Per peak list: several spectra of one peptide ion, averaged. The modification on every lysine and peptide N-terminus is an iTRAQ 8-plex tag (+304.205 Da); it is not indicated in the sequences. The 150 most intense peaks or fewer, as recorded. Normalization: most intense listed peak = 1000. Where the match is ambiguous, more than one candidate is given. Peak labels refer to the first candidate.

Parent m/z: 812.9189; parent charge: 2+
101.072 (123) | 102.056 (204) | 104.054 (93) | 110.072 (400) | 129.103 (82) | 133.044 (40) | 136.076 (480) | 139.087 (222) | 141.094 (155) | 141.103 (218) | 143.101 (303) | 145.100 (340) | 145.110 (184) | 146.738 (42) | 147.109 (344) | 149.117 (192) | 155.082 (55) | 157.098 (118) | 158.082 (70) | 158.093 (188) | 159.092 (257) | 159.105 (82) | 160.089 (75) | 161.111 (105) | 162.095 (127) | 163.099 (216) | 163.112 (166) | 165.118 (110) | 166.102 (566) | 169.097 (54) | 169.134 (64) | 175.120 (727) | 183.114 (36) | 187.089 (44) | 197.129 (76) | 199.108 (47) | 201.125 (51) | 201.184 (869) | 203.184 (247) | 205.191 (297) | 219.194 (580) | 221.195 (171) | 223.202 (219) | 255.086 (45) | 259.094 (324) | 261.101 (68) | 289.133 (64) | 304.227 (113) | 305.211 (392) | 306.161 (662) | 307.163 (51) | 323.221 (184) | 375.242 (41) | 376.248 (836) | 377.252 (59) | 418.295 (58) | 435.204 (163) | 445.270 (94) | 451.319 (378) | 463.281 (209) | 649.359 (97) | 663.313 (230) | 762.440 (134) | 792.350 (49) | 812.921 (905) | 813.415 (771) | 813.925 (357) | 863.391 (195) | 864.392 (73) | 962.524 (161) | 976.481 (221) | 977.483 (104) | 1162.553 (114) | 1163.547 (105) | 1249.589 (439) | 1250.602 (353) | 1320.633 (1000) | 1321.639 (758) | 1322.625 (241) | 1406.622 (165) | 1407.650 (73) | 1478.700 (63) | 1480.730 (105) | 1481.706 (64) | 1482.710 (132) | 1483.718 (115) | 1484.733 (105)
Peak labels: 175.120 = y1; 306.161 = y2; 435.204 = y3; 663.313 = y5; 792.350 = y6; 863.391 = y7; 976.481 = y8; 1162.553 = y9; 1249.589 = y10; 376.248 = b1; 463.281 = b2; 649.359 = b3; 762.440 = b4; 962.524 = b6; 158.093 = y1-NH3; 289.133 = y2-NH3; 445.270 = b2-H2O; 812.921 = prec++; 102.056 = imm E; 104.054 = imm M; 159.092 = imm W; 305.211 = tag ion; 307.163 = y2 iso1; 377.252 = b1 iso1; 813.415 = prec++ iso1; 813.925 = prec++ iso2; 864.392 = y7 iso1; 977.483 = y8 iso1; 1163.547 = y9 iso1; 1250.602 = y10 iso1
Best hit: ASWLAEVEEMR (0.99)
Modified residues: only the fixed ones | Intensity explained: 42% | Backbone bonds with an ion: 9 of 10 | From protein: Aromatic-amino-acid aminotransferase (tyrB, P04693) | Protein's organism: Escherichia coli

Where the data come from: Species: Escherichia coli. Fragmentation mode: HCD.